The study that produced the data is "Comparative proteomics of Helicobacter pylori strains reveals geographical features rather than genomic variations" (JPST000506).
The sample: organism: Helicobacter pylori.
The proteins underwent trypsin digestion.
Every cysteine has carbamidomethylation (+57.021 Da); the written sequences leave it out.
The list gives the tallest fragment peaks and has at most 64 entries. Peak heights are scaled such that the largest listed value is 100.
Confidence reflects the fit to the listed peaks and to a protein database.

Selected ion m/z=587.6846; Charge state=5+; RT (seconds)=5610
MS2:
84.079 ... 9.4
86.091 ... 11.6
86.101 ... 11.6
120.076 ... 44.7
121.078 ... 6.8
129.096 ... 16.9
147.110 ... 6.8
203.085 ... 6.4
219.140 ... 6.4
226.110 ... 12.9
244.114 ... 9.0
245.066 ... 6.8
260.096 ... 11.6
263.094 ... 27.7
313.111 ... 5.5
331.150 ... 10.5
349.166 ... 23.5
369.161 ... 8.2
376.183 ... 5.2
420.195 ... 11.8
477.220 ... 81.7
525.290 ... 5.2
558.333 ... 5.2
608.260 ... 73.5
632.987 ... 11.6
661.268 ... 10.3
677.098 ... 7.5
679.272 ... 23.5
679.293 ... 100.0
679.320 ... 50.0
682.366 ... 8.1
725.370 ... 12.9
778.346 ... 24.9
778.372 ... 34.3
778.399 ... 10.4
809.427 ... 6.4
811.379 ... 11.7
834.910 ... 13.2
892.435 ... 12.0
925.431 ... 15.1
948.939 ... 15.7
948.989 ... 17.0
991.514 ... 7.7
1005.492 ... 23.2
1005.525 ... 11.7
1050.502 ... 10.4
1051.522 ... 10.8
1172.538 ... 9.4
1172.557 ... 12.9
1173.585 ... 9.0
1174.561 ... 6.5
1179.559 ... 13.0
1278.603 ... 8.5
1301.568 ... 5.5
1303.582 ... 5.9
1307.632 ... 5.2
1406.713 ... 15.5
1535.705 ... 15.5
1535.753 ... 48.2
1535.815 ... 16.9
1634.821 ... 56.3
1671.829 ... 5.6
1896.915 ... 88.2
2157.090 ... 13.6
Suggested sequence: IDKPAAEPDRVVDEVFDLFVAMGASDK
P(correct): 90%
Close rivals: none
Monoisotopic mass: 2933.4481 Da | Precursor mass error: -20.9 ppm | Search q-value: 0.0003 | Protein match: Large ribosomal subunit assembly factor BipA (bipA, O25225) | Species: Helicobacter pylori | Neutral mass: 2933.387 Da
Labelled peaks: imm K-17 (84.079); y1 (147.110); y7-18(2+) (331.150); y3 (349.166); int. EVF (376.183); y5 (477.220); b5 (525.290); y6 (608.260); b17(3+) (632.987); y7 (679.320); b7 (725.370); y8 (778.372); y9 (925.431); b17(2+) (948.989); b18(2+) (1005.525); b13 (1406.713); b14 (1535.753); b15 (1634.821); b17 (1896.915); b19 (2157.090)